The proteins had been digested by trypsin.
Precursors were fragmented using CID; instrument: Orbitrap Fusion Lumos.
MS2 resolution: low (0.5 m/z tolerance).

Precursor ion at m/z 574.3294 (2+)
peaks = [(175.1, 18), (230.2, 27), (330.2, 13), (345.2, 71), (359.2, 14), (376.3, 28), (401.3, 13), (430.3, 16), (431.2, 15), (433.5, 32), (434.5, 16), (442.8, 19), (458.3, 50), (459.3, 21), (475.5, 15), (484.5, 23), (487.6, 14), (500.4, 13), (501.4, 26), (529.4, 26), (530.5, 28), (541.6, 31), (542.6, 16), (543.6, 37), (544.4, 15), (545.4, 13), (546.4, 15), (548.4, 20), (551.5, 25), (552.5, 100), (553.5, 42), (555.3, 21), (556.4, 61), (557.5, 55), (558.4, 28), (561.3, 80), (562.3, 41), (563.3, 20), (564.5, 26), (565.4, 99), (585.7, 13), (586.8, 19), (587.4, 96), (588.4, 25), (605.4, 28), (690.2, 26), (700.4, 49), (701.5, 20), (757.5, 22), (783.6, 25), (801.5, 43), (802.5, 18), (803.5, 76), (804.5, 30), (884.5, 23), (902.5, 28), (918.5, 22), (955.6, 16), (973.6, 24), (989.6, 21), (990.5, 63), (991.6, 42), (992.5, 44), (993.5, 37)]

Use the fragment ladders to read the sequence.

A neutral mass of 1146.644 Da follows from the precursor at m/z 574.3294 with charge 2+.

We read the y series from the C-terminus, starting from water plus a proton (19.018):
y1 175.1: +156.1 = R
y? 561.3: +386.2 = a gap (residues unknown)
y? 803.5: +242.2 = a gap that fits E + L/I, or N + Q (order open)
From: last y ion; to: whole peptide (MH+); difference: 344.2 = D with the terminal +229.16

The b ladder begins at 1.007 (a proton) and is read from the N-terminus:
b1 345.2: +344.2 = D with the terminal +229.16
b2 458.3: +113.1 = L/I
b3 587.4: +129.1 = E
b4 700.4: +113.0 = L/I
b5 801.5: +101.1 = T
b6 902.5: +101.0 = T
b7 973.6: +71.1 = A
Taking water and the last b ion from MH+ leaves 156.0 = R

For the matched peptide, (tmt)-DIELTTAR, the calculated mass is 1146.645 Da. Note that the steps do not separate L from I.

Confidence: confident
Fragment assignments: 175.1 y(1) +R; 561.3 y(5); 803.5 y(7) +IE; 345.2 b(1) +(tmt)-D; 458.3 b(2) +I; 587.4 b(3) +E; 700.4 b(4) +L; 801.5 b(5) +T; 902.5 b(6) +T; 973.6 b(7) +A; 330.2 y(3)-NH3; 884.5 b(6)-H2O; 955.6 b(7)-H2O; 430.3 a(2) or y(4)-H2O; 565.4 parent-H2O²⁺; 459.3 b(2) 13C; 588.4 b(3) 13C; 701.5 b(4) 13C; 802.5 b(5) 13C; 804.5 y(7) 13C